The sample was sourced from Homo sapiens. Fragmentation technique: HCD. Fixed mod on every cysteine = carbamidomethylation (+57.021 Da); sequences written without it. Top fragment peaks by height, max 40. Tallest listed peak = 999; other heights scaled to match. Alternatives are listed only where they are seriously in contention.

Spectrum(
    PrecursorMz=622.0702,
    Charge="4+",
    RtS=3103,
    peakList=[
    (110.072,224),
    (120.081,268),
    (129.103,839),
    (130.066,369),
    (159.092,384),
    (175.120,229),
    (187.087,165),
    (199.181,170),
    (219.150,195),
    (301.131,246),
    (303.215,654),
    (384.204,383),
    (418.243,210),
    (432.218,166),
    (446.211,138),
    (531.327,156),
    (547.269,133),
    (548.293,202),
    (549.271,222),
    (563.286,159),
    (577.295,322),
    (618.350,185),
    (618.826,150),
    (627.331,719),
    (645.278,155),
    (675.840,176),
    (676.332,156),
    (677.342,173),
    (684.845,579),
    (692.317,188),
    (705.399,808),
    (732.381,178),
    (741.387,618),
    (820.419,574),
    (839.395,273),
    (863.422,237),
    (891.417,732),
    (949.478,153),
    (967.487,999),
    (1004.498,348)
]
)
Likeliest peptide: FVHYTGWLLDGTKFDSSLDRK
Confidence: 99%
Also possible: n/a
Explained intensity: 72%
Source protein: Peptidyl-prolyl cis-trans isomerase FKBP4 (FKBP4, Q02790)
Residues: 54-74
Measured neutral mass: 2484.252 Da
Residues whose order the peaks leave open: F1-H3, T5-W7, G11-T12, D15-S17, R20-K21
Ions assigned:
immonium H 110.072
immonium F 120.081
y1-H2O 129.103
immonium W 159.092
a2 219.150
internal-HY 301.131
y2 303.215
b3 384.204
y3 418.243
b7^2+ 446.211
y4 531.327
b4 547.269
y9^2+ 548.293
y11^2+ 627.331
y12-H2O^2+ 675.840
y12-NH3^2+ 676.332
y12^2+ 684.845
y13-H2O^2+ 732.381
y13^2+ 741.387
y7 820.419
a7 863.422
b7 891.417
y8-H2O 949.478
y8 967.487
b8 1004.498